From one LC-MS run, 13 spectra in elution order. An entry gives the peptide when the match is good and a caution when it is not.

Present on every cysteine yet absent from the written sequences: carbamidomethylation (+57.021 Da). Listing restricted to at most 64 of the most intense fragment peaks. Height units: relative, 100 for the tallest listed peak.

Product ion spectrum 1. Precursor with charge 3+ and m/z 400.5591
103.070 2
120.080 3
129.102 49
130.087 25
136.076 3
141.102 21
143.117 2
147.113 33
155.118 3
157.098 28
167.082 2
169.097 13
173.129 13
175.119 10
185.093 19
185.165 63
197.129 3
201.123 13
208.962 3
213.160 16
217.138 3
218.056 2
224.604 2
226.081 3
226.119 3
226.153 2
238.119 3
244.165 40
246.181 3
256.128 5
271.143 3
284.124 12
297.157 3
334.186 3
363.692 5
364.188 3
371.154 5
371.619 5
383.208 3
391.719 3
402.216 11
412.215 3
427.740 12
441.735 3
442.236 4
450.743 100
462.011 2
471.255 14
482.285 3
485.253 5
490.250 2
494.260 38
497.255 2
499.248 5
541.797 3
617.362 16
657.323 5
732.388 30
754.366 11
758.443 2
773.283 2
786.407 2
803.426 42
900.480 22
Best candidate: VLSPADKT[Formyl]NVK
Assignment confidence: 85%
Modified residues: formylation on T8
Molecular formula: C52H90N14O18
Share of listed intensity explained: 79%
Taxon: Homo sapiens
Observed mass: 1198.655 Da
Peak assignments:
103.070 2 none
120.080 3 none
129.102 49 y1-H2O+
130.087 25 y1-NH3+
136.076 3 none
141.102 21 int(PA-CO)
143.117 2 none
147.113 33 y1+
155.118 3 none
157.098 28 int(SP-CO)
167.082 2 int(SP-H2O)
169.097 13 int(PA)
173.129 13 int(LS-CO)
175.119 10 none
185.093 19 int(SP)
185.165 63 a2+
197.129 3 none
201.123 13 int(LS)
208.962 3 none
213.160 16 b2+
217.138 3 none
218.056 2 none
224.604 2 none
226.081 3 none
226.119 3 none
226.153 2 none
238.119 3 int(SPA-H2O)
244.165 40 none
246.181 3 y2+
256.128 5 int(SPA)
271.143 3 none
284.124 12 int(PAD)
297.157 3 none
334.186 3 none
363.692 5 none
364.188 3 none
371.154 5 int(SPAD)
371.619 5 none
383.208 3 none
391.719 3 none
402.216 11 y7++
412.215 3 b8-NH3++
427.740 12 none
441.735 3 y8-H2O++
442.236 4 none
450.743 100 y8++
462.011 2 none
471.255 14 y4-H2O+
482.285 3 none
485.253 5 y9-H2O++
490.250 2 none
494.260 38 y9++
497.255 2 none
499.248 5 none
541.797 3 y10-H2O++
617.362 16 y5+
657.323 5 none
732.388 30 y6+
754.366 11 none
758.443 2 none
773.283 2 none
786.407 2 none
803.426 42 y7+
900.480 22 y8+

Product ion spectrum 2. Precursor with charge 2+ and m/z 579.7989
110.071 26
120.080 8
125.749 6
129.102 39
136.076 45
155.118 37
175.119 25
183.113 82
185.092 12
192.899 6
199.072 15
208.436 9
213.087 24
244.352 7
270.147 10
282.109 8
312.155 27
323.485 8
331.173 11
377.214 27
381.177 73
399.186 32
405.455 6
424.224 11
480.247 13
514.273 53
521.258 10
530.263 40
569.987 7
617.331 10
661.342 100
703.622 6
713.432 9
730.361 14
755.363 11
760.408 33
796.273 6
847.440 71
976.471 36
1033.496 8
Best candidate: [Delta:H(2)C(2)]-VGESVFHTTR
Assignment confidence: 80%
Observed mass: 1157.583 Da
Peak assignments:
110.071 26 immonium H
120.080 8 immonium F
125.749 6 none
129.102 39 none
136.076 45 none
155.118 37 a2+
175.119 25 y1+
183.113 82 b2+
185.092 12 none
192.899 6 none
199.072 15 none
208.436 9 none
213.087 24 none
244.352 7 none
270.147 10 none
282.109 8 none
312.155 27 b3+
323.485 8 none
331.173 11 y5++
377.214 27 y3+
381.177 73 b4-H2O+
399.186 32 b4+
405.455 6 none
424.224 11 y7++
480.247 13 b5-H2O+
514.273 53 y4+
521.258 10 none
530.263 40 none
569.987 7 none
617.331 10 none
661.342 100 y5+
703.622 6 none
713.432 9 none
730.361 14 none
755.363 11 none
760.408 33 y6+
796.273 6 none
847.440 71 y7+
976.471 36 none
1033.496 8 y9+

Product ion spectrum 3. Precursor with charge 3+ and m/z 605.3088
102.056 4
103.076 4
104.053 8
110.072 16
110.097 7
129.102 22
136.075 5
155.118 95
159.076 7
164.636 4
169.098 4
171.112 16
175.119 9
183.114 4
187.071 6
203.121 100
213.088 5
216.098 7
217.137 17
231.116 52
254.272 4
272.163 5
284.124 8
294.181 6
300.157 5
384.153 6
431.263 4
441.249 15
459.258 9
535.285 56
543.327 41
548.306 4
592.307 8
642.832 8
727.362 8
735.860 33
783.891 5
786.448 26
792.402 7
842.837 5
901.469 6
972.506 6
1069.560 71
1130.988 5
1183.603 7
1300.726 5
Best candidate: VMLGETNPADS[Formyl]KPGTIR
Assignment confidence: 90%
Modified residues: formylation on S11
Molecular formula: C76H128N22O27S
Share of listed intensity explained: 67%
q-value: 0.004
Observed mass: 1812.905 Da
Peak assignments:
102.056 4 immonium E
103.076 4 none
104.053 8 immonium M
110.072 16 none
110.097 7 none
129.102 22 none
136.075 5 none
155.118 95 none
159.076 7 int(GT)
164.636 4 none
169.098 4 int(PA)
171.112 16 int(LG)
175.119 9 y1+
183.114 4 none
187.071 6 int(GE)
203.121 100 a2+
213.088 5 none
216.098 7 int(TN)
217.137 17 none
231.116 52 b2+
254.272 4 none
272.163 5 y5++
284.124 8 int(PAD)
294.181 6 none
300.157 5 int(LGE)
384.153 6 none
431.263 4 none
441.249 15 none
459.258 9 none
535.285 56 y10++
543.327 41 y5+
548.306 4 none
592.307 8 y11++
642.832 8 y12++
727.362 8 none
735.860 33 y14++
783.891 5 y15-NH3++
786.448 26 y7+
792.402 7 y15++
842.837 5 none
901.469 6 y8+
972.506 6 y9+
1069.560 71 y10+
1130.988 5 none
1183.603 7 y11+
1300.726 5 none

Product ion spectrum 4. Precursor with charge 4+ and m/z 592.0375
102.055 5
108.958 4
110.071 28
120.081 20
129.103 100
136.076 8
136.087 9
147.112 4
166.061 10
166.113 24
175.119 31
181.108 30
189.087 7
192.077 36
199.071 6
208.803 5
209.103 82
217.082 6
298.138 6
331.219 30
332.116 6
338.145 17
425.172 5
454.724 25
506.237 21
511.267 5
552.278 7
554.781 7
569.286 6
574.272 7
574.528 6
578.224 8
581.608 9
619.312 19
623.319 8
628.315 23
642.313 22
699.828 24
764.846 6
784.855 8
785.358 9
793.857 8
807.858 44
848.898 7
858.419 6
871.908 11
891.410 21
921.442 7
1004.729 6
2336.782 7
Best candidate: AHESVVKSEDFS[Formyl]LPAYMDRR
Assignment confidence: 35%
Also possible: AHESVVKS[Formyl]EDFSLPAYMDRR (prob. 25%)
Too few site-determining ions to place the modification firmly.
Observed mass: 2364.121 Da
Peak assignments (first sequence):
102.055 5 immonium E
108.958 4 none
110.071 28 immonium H
120.081 20 immonium F
129.103 100 none
136.076 8 immonium Y
136.087 9 none
147.112 4 none
166.061 10 none
166.113 24 y2++
175.119 31 y1+
181.108 30 a2+
189.087 7 int(ES-CO)
192.077 36 none
199.071 6 int(ES-H2O)
208.803 5 none
209.103 82 b2+
217.082 6 int(ES)
298.138 6 none
331.219 30 y2+
332.116 6 none
338.145 17 b3+
425.172 5 b4+
454.724 25 y7++
506.237 21 b5-H2O+
511.267 5 y8++
552.278 7 none
554.781 7 none
569.286 6 none
574.272 7 y19++++
574.528 6 y19++++ iso1
578.224 8 int(PAYMD)
581.608 9 y14+++
619.312 19 none
623.319 8 b6+
628.315 23 none
642.313 22 y10++
699.828 24 y11++
764.846 6 none
784.855 8 none
785.358 9 none
793.857 8 none
807.858 44 y13++
848.898 7 none
858.419 6 none
871.908 11 y14++
891.410 21 y7-NH3+
921.442 7 y15++
1004.729 6 none
2336.782 7 none

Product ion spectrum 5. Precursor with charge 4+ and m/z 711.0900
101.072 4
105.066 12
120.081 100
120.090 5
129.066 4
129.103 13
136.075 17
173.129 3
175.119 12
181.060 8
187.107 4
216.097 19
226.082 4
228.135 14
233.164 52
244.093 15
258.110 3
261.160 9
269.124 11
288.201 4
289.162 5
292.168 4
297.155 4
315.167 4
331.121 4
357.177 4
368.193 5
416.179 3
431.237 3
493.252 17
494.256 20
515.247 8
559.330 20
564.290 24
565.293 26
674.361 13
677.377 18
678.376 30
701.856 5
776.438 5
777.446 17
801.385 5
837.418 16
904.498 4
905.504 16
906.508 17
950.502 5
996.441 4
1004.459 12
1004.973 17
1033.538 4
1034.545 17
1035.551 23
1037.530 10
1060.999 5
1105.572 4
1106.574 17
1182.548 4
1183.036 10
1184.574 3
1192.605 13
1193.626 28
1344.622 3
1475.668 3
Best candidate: FLSQDQINEYKECFSLYDKQQR as its M+2 isotope
Assignment confidence: 85%
Also possible: FLSQDQ[Deamidated]INEYKECFSLYDKQQR as its M+1 isotope (prob. 5%)
Either deamidation, or the instrument picked a heavier isotope.
Modified residues: only the fixed ones
Molecular formula: C125H187N33O41S
Share of listed intensity explained: 37%
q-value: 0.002
Taxon: Homo sapiens
Observed mass: 2840.331 Da (M+2 peak)
Peak assignments (first sequence):
101.072 4 immonium Q
105.066 12 none
120.081 100 immonium F
120.090 5 none
129.066 4 none
129.103 13 none
136.075 17 immonium Y
173.129 3 none
175.119 12 y1+
181.060 8 none
187.107 4 none
216.097 19 none
226.082 4 none
228.135 14 none
233.164 52 a2+
244.093 15 none
258.110 3 none
261.160 9 b2+
269.124 11 none
288.201 4 none
289.162 5 none
292.168 4 none
297.155 4 none
315.167 4 none
331.121 4 int(SQD)
357.177 4 int(DQI)
368.193 5 none
416.179 3 none
431.237 3 y3+
493.252 17 none
494.256 20 none
515.247 8 none
559.330 20 y4+
564.290 24 none
565.293 26 none
674.361 13 y5+
677.377 18 none
678.376 30 none
701.856 5 none
776.438 5 none
777.446 17 none
801.385 5 y12++
837.418 16 y6+
904.498 4 none
905.504 16 none
906.508 17 none
950.502 5 y7+
996.441 4 none
1004.459 12 y15++
1004.973 17 none
1033.538 4 none
1034.545 17 none
1035.551 23 none
1037.530 10 y8+
1060.999 5 y16++
1105.572 4 none
1106.574 17 none
1182.548 4 y18++
1183.036 10 none
1184.574 3 none
1192.605 13 none
1193.626 28 none
1344.622 3 y10+
1475.668 3 none

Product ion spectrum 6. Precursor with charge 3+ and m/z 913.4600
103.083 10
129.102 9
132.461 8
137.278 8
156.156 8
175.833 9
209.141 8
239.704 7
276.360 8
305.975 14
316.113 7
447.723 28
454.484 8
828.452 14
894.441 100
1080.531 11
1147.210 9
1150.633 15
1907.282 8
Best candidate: DAETGKILWQGTEDLSVPGVEHEAR as its M+1 isotope
Assignment confidence: 60%
Observed mass: 2737.358 Da (M+1 peak)
Peak assignments:
103.083 10 none
129.102 9 none
132.461 8 none
137.278 8 none
156.156 8 none
175.833 9 none
209.141 8 none
239.704 7 none
276.360 8 none
305.975 14 none
316.113 7 b3+
447.723 28 y8++
454.484 8 none
828.452 14 b8+
894.441 100 y8+
1080.531 11 y10+
1147.210 9 none
1150.633 15 none
1907.282 8 none

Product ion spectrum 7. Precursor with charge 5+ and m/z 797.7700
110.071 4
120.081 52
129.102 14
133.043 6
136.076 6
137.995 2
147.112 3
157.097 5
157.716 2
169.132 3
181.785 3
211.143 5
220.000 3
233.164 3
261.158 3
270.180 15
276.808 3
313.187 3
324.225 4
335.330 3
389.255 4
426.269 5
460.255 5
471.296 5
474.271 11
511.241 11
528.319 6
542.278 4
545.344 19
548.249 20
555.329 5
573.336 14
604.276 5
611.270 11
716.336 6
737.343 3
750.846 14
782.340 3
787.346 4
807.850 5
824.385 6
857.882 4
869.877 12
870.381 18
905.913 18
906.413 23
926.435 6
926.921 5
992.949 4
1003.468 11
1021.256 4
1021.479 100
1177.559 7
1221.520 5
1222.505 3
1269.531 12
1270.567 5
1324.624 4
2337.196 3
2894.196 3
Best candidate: YQHDDGRVSYPLCFIFSSPVGCKPEQQMMYAGSK as its M+2 isotope
Assignment confidence: 90%
Modified residues: only the fixed ones
Molecular formula: C175H260N46O53S4
Share of listed intensity explained: 37%
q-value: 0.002
Taxon: Homo sapiens
Observed mass: 3983.814 Da (M+2 peak)
Peak assignments:
110.071 4 immonium H
120.081 52 immonium F
129.102 14 y1-H2O+
133.043 6 immonium C(cam)
136.076 6 immonium Y
137.995 2 none
147.112 3 y1+
157.097 5 none
157.716 2 none
169.132 3 none
181.785 3 none
211.143 5 none
220.000 3 none
233.164 3 none
261.158 3 none
270.180 15 none
276.808 3 none
313.187 3 none
324.225 4 none
335.330 3 none
389.255 4 none
426.269 5 none
460.255 5 none
471.296 5 none
474.271 11 none
511.241 11 none
528.319 6 none
542.278 4 none
545.344 19 none
548.249 20 none
555.329 5 none
573.336 14 none
604.276 5 y16+++
611.270 11 b10++
716.336 6 b12++
737.343 3 none
750.846 14 none
782.340 3 none
787.346 4 y7+
807.850 5 y14++
824.385 6 none
857.882 4 none
869.877 12 b14++
870.381 18 b14++ iso1
905.913 18 y16++
906.413 23 y16++ iso1
926.435 6 b15++
926.921 5 none
992.949 4 y18++
1003.468 11 none
1021.256 4 none
1021.479 100 none
1177.559 7 none
1221.520 5 b10+
1222.505 3 none
1269.531 12 none
1270.567 5 none
1324.624 4 y23-NH3++
2337.196 3 none
2894.196 3 none

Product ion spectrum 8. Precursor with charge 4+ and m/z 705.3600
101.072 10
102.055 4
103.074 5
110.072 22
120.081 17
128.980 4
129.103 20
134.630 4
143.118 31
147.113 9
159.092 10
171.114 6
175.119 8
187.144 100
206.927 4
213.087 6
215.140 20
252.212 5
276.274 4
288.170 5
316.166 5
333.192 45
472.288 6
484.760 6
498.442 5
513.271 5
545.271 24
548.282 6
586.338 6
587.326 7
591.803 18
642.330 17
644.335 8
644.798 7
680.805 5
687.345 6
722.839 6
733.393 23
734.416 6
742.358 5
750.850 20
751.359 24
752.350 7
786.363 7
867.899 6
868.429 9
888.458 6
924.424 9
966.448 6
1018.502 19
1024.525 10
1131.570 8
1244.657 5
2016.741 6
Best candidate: TLQM[Oxidation]LRENLEEEAIIMKDVPDWK as its M+1 isotope
Assignment confidence: 75%
Also possible: TLQM[Oxidation]LREN[Deamidated]LEEEAIIMKDVPDWK (prob. 10%)
Either deamidation, or the instrument picked a heavier isotope.
Taxon: Homo sapiens
Observed mass: 2817.411 Da (M+1 peak)
Peak assignments (first sequence):
101.072 10 immonium Q
102.055 4 immonium E
103.074 5 none
110.072 22 none
120.081 17 none
128.980 4 none
129.103 20 y1-H2O+
134.630 4 none
143.118 31 none
147.113 9 y1+
159.092 10 immonium W
171.114 6 none
175.119 8 none
187.144 100 a2+
206.927 4 none
213.087 6 int(PD)
215.140 20 b2+
252.212 5 none
276.274 4 none
288.170 5 none
316.166 5 y2-NH3+
333.192 45 y2+
472.288 6 none
484.760 6 none
498.442 5 none
513.271 5 none
545.271 24 y4+
548.282 6 none
586.338 6 none
587.326 7 none
591.803 18 none
642.330 17 none
644.335 8 y5+
644.798 7 none
680.805 5 none
687.345 6 b11++
722.839 6 none
733.393 23 none
734.416 6 none
742.358 5 none
750.850 20 none
751.359 24 none
752.350 7 none
786.363 7 none
867.899 6 none
868.429 9 y21+++
888.458 6 b7+
924.424 9 none
966.448 6 none
1018.502 19 y8+
1024.525 10 none
1131.570 8 y9+
1244.657 5 y10+
2016.741 6 none

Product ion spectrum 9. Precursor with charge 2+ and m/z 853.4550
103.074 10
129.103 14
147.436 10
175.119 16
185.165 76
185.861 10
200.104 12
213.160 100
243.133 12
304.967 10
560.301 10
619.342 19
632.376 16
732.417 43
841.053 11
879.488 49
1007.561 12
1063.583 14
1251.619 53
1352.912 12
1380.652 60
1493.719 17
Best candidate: VLLES[Formyl]EQFLTELTR
Assignment confidence: 90%
Modified residues: formylation on S5
Molecular formula: C76H124N18O26
Share of listed intensity explained: 78%
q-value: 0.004
Taxon: Homo sapiens
Observed mass: 1704.895 Da
Peak assignments:
103.074 10 none
129.103 14 none
147.436 10 none
175.119 16 y1+
185.165 76 a2+
185.861 10 none
200.104 12 none
213.160 100 b2+
243.133 12 int(LE)
304.967 10 none
560.301 10 none
619.342 19 y5+
632.376 16 none
732.417 43 y6+
841.053 11 none
879.488 49 y7+
1007.561 12 y8+
1063.583 14 none
1251.619 53 y10+
1352.912 12 none
1380.652 60 y11+
1493.719 17 y12+

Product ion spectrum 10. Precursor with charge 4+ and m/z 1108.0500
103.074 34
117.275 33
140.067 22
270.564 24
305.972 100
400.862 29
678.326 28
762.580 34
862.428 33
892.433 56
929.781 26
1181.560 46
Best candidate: VICEMKVEEEHTNAIGTLHGGLTATLVDNISTMALLCTER as its M+2 isotope
Assignment confidence: 45%
Also possible: VICEMKVEEEHTN[Deamidated]AIGTLHGGLTATLVDNISTMALLCTER as its M+1 isotope (prob. 5%); VICEMKVEEEHTNAIGTLHGGLTATLVDN[Deamidated]ISTMALLCTER as its M+1 isotope (prob. 5%)
Either deamidation, or the instrument picked a heavier isotope.
Observed mass: 4428.171 Da (M+2 peak)
Peak assignments (first sequence):
103.074 34 none
117.275 33 none
140.067 22 none
270.564 24 none
305.972 100 none
400.862 29 none
678.326 28 y5+
762.580 34 none
862.428 33 y7+
892.433 56 b15++
929.781 26 none
1181.560 46 y10+

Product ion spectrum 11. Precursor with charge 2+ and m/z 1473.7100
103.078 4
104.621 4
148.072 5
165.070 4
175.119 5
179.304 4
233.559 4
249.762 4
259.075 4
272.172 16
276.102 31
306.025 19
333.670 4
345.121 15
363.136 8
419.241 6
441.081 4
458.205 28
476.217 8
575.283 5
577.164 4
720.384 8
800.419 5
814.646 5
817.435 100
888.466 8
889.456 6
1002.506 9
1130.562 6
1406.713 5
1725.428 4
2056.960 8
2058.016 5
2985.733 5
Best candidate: M[Oxidation]QSLVQWGLDSYDYLQNAPPGFFPR as its M+1 isotope
Assignment confidence: 98%
Modified residues: oxidation on M1
Molecular formula: C136H193N33O39S
Share of listed intensity explained: 77%
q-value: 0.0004
Taxon: Homo sapiens
Observed mass: 2945.405 Da (M+1 peak)
Peak assignments:
103.078 4 none
104.621 4 none
148.072 5 none
165.070 4 none
175.119 5 y1+
179.304 4 none
233.559 4 none
249.762 4 none
259.075 4 b2-NH3+
272.172 16 y2+
276.102 31 b2+
306.025 19 none
333.670 4 none
345.121 15 b3-H2O+
363.136 8 b3+
419.241 6 y3+
441.081 4 none
458.205 28 b4-H2O+
476.217 8 b4+
575.283 5 b5+
577.164 4 none
720.384 8 y6+
800.419 5 y7-NH3+
814.646 5 none
817.435 100 y7+
888.466 8 y8+
889.456 6 none
1002.506 9 y9+
1130.562 6 y10+
1406.713 5 y12+
1725.428 4 none
2056.960 8 y18+
2058.016 5 none
2985.733 5 none

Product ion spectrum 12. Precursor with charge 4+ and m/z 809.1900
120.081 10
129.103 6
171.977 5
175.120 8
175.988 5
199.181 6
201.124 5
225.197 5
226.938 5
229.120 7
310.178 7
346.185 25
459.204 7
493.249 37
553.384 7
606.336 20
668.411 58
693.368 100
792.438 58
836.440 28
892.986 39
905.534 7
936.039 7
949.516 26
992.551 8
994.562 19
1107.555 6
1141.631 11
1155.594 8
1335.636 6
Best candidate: VRLLADPTGAFGKETDLLLDDSLVSIFGNR as its M+1 isotope
Assignment confidence: 99%
Modified residues: none
Molecular formula: C144H234N38O46
Share of listed intensity explained: 88%
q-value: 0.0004
Taxon: Homo sapiens
Observed mass: 3232.731 Da (M+1 peak)
Peak assignments:
120.081 10 immonium F
129.103 6 none
171.977 5 none
175.120 8 y1+
175.988 5 none
199.181 6 none
201.124 5 int(SL)
225.197 5 none
226.938 5 none
229.120 7 int(DL)
310.178 7 none
346.185 25 y3+
459.204 7 none
493.249 37 y4+
553.384 7 b5+
606.336 20 y5+
668.411 58 b6+
693.368 100 y6+
792.438 58 y7+
836.440 28 b16++
892.986 39 b17++
905.534 7 y8+
936.039 7 none
949.516 26 b18++
992.551 8 y9+
994.562 19 b10+
1107.555 6 none
1141.631 11 b11+
1155.594 8 y21++
1335.636 6 none

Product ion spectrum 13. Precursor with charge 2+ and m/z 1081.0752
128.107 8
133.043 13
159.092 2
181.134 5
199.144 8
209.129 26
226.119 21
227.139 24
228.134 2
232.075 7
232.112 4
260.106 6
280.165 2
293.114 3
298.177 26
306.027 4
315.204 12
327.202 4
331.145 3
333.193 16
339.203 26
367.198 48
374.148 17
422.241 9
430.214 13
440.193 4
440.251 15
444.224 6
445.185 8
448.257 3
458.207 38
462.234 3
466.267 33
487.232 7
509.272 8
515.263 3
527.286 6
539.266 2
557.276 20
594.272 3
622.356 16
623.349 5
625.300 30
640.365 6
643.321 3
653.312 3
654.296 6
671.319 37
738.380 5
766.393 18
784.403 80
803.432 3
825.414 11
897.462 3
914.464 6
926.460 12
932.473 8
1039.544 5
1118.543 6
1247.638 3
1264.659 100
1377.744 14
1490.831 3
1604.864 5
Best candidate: [Acetyl]-LAACVNLIPQITSIYEWK
Assignment confidence: 90%
Modified residues: acetylation on the N-terminus
Molecular formula: C100H157N23O28S
Share of listed intensity explained: 80%
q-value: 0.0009
Taxon: Homo sapiens
Observed mass: 2160.136 Da
Peak assignments:
128.107 8 a1+
133.043 13 immonium C(cam)
159.092 2 immonium W
181.134 5 none
199.144 8 a2+
209.129 26 b2-H2O+
226.119 21 int(PQ)
227.139 24 b2+
228.134 2 int(NL)
232.075 7 int(AC)
232.112 4 int(CV-CO)
260.106 6 int(CV)
280.165 2 b3-H2O+
293.114 3 int(YE)
298.177 26 b3+
306.027 4 none
315.204 12 none
327.202 4 int(VNL)
331.145 3 int(ACV)
333.193 16 y2+
339.203 26 int(IPQ)
367.198 48 none
374.148 17 int(CVN)
422.241 9 none
430.214 13 a4+
440.193 4 b4-H2O+
440.251 15 int(PQIT)
444.224 6 y3-H2O+
445.185 8 int(ACVN)
448.257 3 none
458.207 38 b4+
462.234 3 y3+
466.267 33 none
487.232 7 int(CVNL)
509.272 8 none
515.263 3 none
527.286 6 int(PQITS)
539.266 2 b5-H2O+
557.276 20 b5+
594.272 3 none
622.356 16 none
623.349 5 none
625.300 30 y4+
640.365 6 int(PQITSI)
643.321 3 a6+
653.312 3 b6-H2O+
654.296 6 b6-NH3+
671.319 37 b6+
738.380 5 y5+
766.393 18 b7-H2O+
784.403 80 b7+
803.432 3 none
825.414 11 y6+
897.462 3 none
914.464 6 none
926.460 12 y7+
932.473 8 none
1039.544 5 y8+
1118.543 6 none
1247.638 3 y10-NH3+
1264.659 100 y10+
1377.744 14 y11+
1490.831 3 y12+
1604.864 5 y13+

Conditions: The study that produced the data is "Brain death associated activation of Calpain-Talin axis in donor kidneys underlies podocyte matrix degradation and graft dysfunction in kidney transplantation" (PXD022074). Biological source: Homo sapiens. Experimental condition: run type: fraction series; material: kidney cortex biopsy, pooled; fraction: gel slice 22. The proteins had been digested by trypsin. Tandem mass spectra were obtained on Q Exactive HF.